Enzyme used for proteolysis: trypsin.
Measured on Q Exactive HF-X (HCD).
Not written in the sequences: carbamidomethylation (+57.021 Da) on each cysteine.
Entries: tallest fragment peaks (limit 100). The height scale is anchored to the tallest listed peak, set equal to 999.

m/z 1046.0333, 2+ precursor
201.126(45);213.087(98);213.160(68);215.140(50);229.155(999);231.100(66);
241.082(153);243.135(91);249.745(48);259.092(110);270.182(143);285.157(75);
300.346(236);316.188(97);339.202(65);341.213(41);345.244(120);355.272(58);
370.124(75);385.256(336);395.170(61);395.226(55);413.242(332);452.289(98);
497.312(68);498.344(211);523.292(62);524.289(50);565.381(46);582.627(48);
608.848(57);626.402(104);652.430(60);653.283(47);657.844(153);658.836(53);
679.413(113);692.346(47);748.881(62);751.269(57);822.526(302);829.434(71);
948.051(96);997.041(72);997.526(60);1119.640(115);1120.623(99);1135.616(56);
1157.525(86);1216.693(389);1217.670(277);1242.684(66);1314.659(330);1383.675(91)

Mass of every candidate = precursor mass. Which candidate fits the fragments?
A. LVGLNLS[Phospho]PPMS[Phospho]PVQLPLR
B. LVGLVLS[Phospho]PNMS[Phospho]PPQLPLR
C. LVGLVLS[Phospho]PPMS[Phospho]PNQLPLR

Option A. Matched b and y ions per candidate: 9 for A, 5 for B and 5 for C.

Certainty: 99%
Assigned peaks: 213.160 b2, 270.182 b3, 285.157 int GLN, 339.202 int QLP, 385.256 y3, 452.289 int QLPL, 497.312 b5, 498.344 y4, 608.848 y11-H3PO4(2+), 626.402 y5, 657.844 y11(2+), 679.413 b7-H3PO4, 692.346 y12-H3PO4(2+), 748.881 y13-H3PO4(2+), 822.526 y7, 997.041 precursor-H3PO4(2+), 1119.640 y10-H3PO4, 1216.693 y11-H3PO4, 1314.659 y11, 1383.675 y12-H3PO4